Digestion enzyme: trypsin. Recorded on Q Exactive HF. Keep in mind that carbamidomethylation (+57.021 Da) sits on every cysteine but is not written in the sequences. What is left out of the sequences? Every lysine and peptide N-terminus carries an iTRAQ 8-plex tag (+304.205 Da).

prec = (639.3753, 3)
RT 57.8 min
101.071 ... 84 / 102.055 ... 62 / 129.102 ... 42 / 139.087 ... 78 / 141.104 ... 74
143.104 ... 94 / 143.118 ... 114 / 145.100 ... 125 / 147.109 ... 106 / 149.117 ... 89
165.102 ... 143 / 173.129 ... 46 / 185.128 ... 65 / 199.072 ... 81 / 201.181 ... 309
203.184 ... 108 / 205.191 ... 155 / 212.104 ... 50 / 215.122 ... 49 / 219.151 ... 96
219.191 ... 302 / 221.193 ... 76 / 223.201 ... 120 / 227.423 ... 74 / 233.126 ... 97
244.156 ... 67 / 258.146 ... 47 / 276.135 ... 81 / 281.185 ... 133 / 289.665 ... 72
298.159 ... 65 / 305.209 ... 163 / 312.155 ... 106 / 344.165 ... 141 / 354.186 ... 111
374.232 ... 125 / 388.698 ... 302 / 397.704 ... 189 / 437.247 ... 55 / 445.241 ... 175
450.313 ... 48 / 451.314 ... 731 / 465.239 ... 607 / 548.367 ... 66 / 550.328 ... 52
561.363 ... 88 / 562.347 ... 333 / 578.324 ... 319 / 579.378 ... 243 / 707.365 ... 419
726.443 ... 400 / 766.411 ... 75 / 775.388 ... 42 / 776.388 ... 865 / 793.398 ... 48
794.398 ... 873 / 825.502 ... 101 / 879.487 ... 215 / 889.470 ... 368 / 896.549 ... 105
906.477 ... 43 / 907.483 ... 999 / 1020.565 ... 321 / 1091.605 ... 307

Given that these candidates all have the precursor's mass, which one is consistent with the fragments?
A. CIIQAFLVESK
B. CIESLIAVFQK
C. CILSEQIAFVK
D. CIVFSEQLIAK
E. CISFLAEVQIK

B

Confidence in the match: 0.99
Peaks accounted for: Imm-Q at 101.071 | Imm-E at 102.055 | int IA at 185.128 | int FQ at 276.135 | tag ion at 305.209 | a1 at 437.247 | y1 at 451.314 | b1 at 465.239 | a2 at 550.328 | y2-H2O at 561.363 | y2-NH3 at 562.347 | b2 at 578.324 | y2 at 579.378 | b3 at 707.365 | y3 at 726.443 | b4-H2O at 776.388 | b4 at 794.398 | y4 at 825.502 | a5 at 879.487 | b5-H2O at 889.470 | y5 at 896.549 | b5 at 907.483 | b6 at 1020.565 | b7 at 1091.605